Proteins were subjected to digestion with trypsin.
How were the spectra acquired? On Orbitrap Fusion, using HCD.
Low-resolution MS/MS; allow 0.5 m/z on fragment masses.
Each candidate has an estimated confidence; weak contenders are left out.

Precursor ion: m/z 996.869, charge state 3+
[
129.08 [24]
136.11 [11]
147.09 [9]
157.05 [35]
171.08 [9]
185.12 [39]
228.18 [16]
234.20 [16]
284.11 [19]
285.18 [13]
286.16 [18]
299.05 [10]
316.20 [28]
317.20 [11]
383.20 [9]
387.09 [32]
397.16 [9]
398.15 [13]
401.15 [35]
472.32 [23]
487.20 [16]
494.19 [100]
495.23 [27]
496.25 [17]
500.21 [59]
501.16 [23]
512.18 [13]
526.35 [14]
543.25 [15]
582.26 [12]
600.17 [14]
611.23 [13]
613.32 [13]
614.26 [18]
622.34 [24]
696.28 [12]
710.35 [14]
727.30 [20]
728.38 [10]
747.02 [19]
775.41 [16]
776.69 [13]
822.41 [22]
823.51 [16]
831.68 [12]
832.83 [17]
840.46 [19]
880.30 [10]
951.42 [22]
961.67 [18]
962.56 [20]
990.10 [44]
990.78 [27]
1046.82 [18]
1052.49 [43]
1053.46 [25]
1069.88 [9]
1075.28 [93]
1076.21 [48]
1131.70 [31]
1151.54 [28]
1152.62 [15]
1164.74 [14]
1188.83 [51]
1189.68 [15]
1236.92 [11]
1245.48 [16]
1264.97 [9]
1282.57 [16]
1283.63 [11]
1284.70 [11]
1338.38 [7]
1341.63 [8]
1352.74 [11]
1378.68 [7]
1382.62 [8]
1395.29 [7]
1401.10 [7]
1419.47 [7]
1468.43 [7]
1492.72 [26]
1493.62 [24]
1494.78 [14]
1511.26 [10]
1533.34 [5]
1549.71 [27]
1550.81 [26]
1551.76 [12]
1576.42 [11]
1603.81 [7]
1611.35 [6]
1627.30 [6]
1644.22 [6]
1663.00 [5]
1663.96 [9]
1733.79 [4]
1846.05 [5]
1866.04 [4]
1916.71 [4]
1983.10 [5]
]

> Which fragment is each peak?
147.09 → y1+ +K
234.20 → y2+ +S
397.16 → y3+ +Y
494.19 → y4+ +P
622.34 → y5+ +K
822.41 → y7+ +SL
951.42 → y8+ +E
1052.49 → y9+ +T
1151.54 → y10+ +V
1282.57 → y11+ +M
1492.72 → y13+ +PL
747.02 → y13++
1549.71 → y14+ +G
775.41 → y14++
1663.00 → y15+ +L
961.67 → y18++ +GSD
990.10 → y19++ +G
1046.82 → y20++ +I
1075.28 → y21++ +G
1131.70 → y22++ +I
1188.83 → y23++ +N
1245.48 → y24++ +I
185.12 → b2+ +AI
286.16 → b3+ +T
401.15 → b4+ +D
500.21 → b5+ +V
613.32 → b6+ +I
727.30 → b7+ +N
840.46 → b8+ +I
129.08 → y1-H2O+
383.20 → b4-H2O+
710.35 → b7-NH3+
157.05 → a2+
990.78 → p-H2O+++
136.11 → imm Y
495.23 → y4+ M+1
501.16 → b5+ M+1
728.38 → b7+ M+1
1053.46 → y9+ M+1
1152.62 → y10+ M+1
1283.63 → y11+ M+1
1493.62 → y13+ M+1
1550.81 → y14+ M+1

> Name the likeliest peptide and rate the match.
- AITDVINIGIGGSDLGPLMVTESLKPYSK, 99%

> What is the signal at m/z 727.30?
What appears at m/z 727.30 is b7+, namely the first 7 residues (AITDVIN), charge 1+.

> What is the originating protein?
Glucose-6-phosphate isomerase (gpi.L, A0A1L8GL32), residues 147 to 175.